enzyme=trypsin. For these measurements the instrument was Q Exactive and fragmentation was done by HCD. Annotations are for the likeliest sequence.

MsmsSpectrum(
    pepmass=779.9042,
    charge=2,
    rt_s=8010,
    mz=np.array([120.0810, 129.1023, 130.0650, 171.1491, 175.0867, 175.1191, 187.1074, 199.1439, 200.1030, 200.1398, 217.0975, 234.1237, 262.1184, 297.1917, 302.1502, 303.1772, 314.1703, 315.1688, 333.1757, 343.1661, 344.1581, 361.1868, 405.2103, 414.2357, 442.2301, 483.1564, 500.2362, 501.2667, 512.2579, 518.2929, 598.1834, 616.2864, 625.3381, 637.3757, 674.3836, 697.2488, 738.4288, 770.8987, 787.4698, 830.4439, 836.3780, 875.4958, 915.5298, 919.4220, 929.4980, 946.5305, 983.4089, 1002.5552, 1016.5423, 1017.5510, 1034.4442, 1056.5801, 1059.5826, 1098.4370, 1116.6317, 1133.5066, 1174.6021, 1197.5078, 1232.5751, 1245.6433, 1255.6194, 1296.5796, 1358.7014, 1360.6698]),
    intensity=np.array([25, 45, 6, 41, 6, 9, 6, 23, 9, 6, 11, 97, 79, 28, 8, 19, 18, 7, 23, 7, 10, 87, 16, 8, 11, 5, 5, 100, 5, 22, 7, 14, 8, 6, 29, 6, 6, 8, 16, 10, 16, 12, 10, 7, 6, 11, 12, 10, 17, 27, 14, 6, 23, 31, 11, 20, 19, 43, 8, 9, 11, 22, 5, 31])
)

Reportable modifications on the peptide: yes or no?
No modifications to list.

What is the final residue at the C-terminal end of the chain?
E (glutamate).

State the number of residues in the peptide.
Peptide length = 15 residues.

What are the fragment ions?
405.2103 -> y3 +TRE, 518.2929 -> y4 +I, 674.3836 -> y6 +GV, 787.4698 -> y7 +L, 915.5298 -> y8 +Q, 1002.5552 -> y9 +S, 1059.5826 -> y10 +G, 1174.6021 -> y11 +D, 1245.6433 -> y12 +A, 1360.6698 -> y13 +D, 199.1439 -> b2 +VV, 314.1703 -> b3 +D, 500.2362 -> b5 +AD, 501.2667 -> y4-NH3, 171.1491 -> a2, 770.8987 -> precursor-H2O²⁺

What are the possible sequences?
VVDADGSQLGVITRE - very strong, 99%

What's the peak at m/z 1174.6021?
Peak at m/z 1174.6021, assigned y11: the last 11 residues (DGSQLGVITRE), charge 1+.

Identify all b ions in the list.
b2, b3 and b5.

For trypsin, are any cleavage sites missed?
After R14; 1 in total.